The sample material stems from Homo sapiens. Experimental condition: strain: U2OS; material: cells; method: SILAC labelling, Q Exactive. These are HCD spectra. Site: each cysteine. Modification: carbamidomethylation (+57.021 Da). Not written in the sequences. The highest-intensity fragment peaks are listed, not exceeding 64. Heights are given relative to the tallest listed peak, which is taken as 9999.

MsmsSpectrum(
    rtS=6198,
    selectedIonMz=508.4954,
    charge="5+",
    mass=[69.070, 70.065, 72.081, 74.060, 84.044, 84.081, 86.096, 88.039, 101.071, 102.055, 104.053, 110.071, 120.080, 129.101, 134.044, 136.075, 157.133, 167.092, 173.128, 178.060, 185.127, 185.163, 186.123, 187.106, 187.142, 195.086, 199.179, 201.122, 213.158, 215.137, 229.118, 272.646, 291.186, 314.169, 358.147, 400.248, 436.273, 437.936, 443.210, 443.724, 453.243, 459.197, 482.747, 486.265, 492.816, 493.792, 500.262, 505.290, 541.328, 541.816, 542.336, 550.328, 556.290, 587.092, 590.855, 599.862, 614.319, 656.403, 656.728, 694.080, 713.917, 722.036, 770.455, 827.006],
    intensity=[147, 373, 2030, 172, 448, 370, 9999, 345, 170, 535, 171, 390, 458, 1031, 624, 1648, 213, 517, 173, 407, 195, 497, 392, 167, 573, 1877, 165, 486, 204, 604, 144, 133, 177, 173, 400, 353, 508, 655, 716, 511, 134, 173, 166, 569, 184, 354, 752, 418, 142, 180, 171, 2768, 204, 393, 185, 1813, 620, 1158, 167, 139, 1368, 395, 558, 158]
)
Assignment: GHYTIGKEIIDLVLDRIRKLAD [99%]
Precursor mass error: +3.0 ppm
Explained intensity: 83%
Cleavages seen: 12 of 21
Measured neutral mass: 2537.441 Da
Order not shown by the fragments: G1-H2, I5-E8, R16-A21
Explained peaks: 86.10 = L/I immonium; 550.33 = y9 2+; 72.08 = V immonium; 195.09 = b2; 599.86 = y10 2+; 136.08 = Y immonium; 713.92 = y12 2+; 656.40 = y11 2+; 500.26 = b9 2+; 437.94 = y11 3+; 134.04 = y1; 614.32 = b11 2+; 215.14 = TI internal; 187.14 = TI-CO internal; 770.46 = y13 2+; 102.06 = E immonium; 167.09 = a2; 443.72 = b8 2+; 436.27 = y7 2+; 185.16 = LV-CO internal; 201.12 = ID-CO internal; 84.04 = E-H2O immonium; 358.15 = b3; 186.12 = GK internal; 110.07 = H immonium; 84.08 = K-NH3 immonium; 493.79 = y8 2+; 400.25 = y10 3+; 88.04 = D immonium; 157.13 = LA-CO internal; 213.16 = LV internal; 185.13 = LA internal; 590.86 = y10-H2O 2+; 541.82 = y9-NH3 2+; 291.19 = y7 3+; 459.20 = b4; 74.06 = T immonium; 827.01 = y14 2+; 229.12 = ID internal; 541.33 = y9-H2O 2+; 694.08 = y18 3+